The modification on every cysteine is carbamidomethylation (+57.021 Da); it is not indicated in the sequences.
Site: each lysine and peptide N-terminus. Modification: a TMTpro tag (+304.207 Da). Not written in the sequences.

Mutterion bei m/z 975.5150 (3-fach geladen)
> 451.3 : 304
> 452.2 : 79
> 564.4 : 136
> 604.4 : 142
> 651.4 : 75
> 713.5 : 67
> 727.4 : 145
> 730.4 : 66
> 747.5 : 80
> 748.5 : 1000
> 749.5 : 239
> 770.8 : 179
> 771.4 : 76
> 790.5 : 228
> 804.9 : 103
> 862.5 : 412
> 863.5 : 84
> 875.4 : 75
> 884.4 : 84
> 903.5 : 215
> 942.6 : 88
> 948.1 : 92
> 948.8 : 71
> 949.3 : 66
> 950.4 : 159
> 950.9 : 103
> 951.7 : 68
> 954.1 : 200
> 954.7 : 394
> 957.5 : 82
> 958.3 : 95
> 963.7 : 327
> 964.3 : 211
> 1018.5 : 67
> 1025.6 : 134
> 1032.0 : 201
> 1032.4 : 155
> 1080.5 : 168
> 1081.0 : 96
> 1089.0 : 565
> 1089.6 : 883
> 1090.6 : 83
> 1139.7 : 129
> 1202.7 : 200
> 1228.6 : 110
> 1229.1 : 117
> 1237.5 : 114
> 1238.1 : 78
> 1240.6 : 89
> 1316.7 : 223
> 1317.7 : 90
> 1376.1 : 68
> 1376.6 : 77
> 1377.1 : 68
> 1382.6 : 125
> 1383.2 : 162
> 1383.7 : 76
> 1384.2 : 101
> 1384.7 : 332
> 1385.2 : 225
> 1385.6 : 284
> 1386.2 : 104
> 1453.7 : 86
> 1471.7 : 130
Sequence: GLEWIGEINHSGSTNYNPSLK
Match confidence: very strong, 99%
PTMs: only the fixed ones
Chemical formula: C118[13C]14H204N30[15N]4O40
Precursor error: -3.2 ppm
Cleavages seen: 15 of 20
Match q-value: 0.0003
Protein: Immunoglobulin heavy variable 4-34 (IGHV4-34, P06331)
Location: 70-90
Annotated peaks:
y1 451.3
y2 564.4
y3 651.4
y4 748.5
y5 862.5
y6 1025.6
y7 1139.7
y8 1240.6
y10 1384.7
y11 1471.7
y12 2+ 804.9
b3 604.4
b5 903.5
b7 1089.6
b8 1202.7
b9 1316.7
b10 1453.7
b11 2+ 770.8
b15 2+ 950.4
b16 2+ 1032.0
b17 2+ 1089.0
b20 2+ 1237.5
y4-H2O 730.4
b6-H2O 942.6
b20-H2O 2+ 1228.6
b10 2+ or y11-H2O 2+ 727.4
b4 or b12-H2O 2+ 790.5
b17-NH3 2+ or b17-H2O 2+ 1080.5
y1 isotope 452.2
y4 isotope 749.5
y5 isotope 863.5
b7 isotope 1090.6
b9 isotope 1317.7

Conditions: organism=Homo sapiens. Chemical proteomic (activity-based protein profiling) study of bicyclopyrrolidine acrylamide stereoprobes to find proteins they engage stereoselectively in human cancer cells, leading to a TRMT112 ligand that acts only in the METTL5 complex. These runs are fractions of one TMT multiplex from protein-directed ABPP in Ramos cells pretreated with non-alkyne competitors or DMSO and then with stereomatched alkyne probes. The sample: strain: Ramos; material: cells; extract: streptavidin enrichment of probe-labelled proteins (protein-directed ABPP); method: TMT multiplex, MS3, Orbitrap; multiplexed conditions: DMSO or competitors FWG-1A, FWG-1B, FWG-2A, FWG-2B (50 µM, 3 h) followed by alkyne probes FWG-3A, FWG-3B, FWG-4A, FWG-4B (10 µM, 1 h); fraction: 09. Digestion protease: trypsin. Fragmentation: CID. Expect fragment mass errors of up to 0.5 m/z.